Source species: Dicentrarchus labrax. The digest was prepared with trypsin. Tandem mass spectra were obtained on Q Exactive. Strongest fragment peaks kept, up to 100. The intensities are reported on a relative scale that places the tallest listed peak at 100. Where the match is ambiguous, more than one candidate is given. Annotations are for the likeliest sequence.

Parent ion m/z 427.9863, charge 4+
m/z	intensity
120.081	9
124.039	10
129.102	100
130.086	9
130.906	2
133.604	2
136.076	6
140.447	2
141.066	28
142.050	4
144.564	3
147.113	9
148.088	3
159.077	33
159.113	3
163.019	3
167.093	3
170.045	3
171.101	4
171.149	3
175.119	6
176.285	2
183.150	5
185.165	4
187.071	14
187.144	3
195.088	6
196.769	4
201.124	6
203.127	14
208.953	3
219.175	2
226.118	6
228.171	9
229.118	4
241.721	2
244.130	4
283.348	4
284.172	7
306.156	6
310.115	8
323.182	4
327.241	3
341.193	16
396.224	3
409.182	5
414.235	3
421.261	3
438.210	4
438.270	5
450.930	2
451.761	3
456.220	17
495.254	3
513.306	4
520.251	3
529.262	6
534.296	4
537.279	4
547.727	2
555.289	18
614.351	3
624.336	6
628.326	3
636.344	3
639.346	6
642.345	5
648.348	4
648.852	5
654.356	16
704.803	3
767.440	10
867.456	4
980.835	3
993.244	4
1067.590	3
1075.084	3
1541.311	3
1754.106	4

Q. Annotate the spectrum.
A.
- 147.11: y1 +K
- 284.17: y2 +H
- 341.19: y3 +G
- 171.10: y3^2+
- 456.22: y4 +D
- 555.29: y5 +V
- 654.36: y6 +V
- 767.44: y7 +L
- 1067.59: y10 +GDK
- 534.30: y10^2+
- 648.35: y12^2+ +VE
- 187.07: b2 +GE
- 414.24: b4 +VK
- 513.31: b5 +V
- 642.35: b6 +E
- 129.10: y1-18
- 130.09: y1-17
- 323.18: y3-18
- 438.21: y4-18
- 537.28: y5-18
- 636.34: y6-18
- 639.35: y12-18^2+
- 396.22: b4-18
- 624.34: b6-18
- 159.08: a2
- 614.35: a6
- 310.12: internal DGH
- 327.24: internal VKV
- 409.18: internal VDGH
- 648.85: y12^2+ M+1

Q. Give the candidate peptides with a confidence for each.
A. GEVKVEGDKLVVDGHK - high, 99%

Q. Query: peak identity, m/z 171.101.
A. The signal at m/z 171.101 corresponds to y3^2+, namely the last 3 residues (GHK), charge 2+.

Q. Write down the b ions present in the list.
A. b2, b4, b5 and b6.